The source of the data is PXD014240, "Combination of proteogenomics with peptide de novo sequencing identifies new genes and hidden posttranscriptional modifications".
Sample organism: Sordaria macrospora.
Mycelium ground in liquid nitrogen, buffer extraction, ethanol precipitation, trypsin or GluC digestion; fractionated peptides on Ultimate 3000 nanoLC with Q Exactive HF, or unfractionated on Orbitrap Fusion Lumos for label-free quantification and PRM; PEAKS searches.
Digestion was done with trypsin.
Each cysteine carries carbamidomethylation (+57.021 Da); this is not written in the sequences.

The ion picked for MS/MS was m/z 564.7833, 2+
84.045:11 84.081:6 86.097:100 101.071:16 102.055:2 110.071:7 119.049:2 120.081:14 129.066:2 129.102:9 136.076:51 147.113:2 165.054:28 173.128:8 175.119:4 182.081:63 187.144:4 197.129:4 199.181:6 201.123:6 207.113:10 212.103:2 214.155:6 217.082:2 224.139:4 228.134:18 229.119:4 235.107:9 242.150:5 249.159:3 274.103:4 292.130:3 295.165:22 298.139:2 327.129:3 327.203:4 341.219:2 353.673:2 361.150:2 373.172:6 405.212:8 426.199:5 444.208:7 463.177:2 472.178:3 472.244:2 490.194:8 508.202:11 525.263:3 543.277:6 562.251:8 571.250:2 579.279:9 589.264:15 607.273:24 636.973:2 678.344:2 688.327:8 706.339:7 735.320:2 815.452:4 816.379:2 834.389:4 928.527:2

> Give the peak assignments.
84.045 = imm E-H2O, 86.097 = imm L/I, 101.071 = imm Q, 102.055 = imm E, 129.066 = int. AG, 136.076 = imm Y, 182.081 = y1, 201.123 = int. EV-CO, 207.113 = a2, 214.155 = int. QL-CO, 217.082 = int. SE, 228.134 = int. VQ, 229.119 = int. EV, 235.107 = b2, 242.150 = int. QL, 274.103 = int. GSE, 292.130 = b3, 295.165 = y2, 327.203 = int. VVQ, 341.219 = int. VQL, 361.150 = b4-H2O, 373.172 = int. GSEV, 405.212 = y3-H2O, 490.194 = b5-H2O, 508.202 = b5, 579.279 = a6, 589.264 = b6-H2O, 607.273 = b6, 678.344 = a7, 688.327 = b7-H2O, 706.339 = b7, 816.379 = b8-H2O, 834.389 = b8

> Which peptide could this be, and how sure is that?
YAGSEVVQLY (0.99)

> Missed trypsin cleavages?
Missed sites: 0.

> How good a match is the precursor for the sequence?
theoretical_mz=564.7822; error=+1.9 ppm.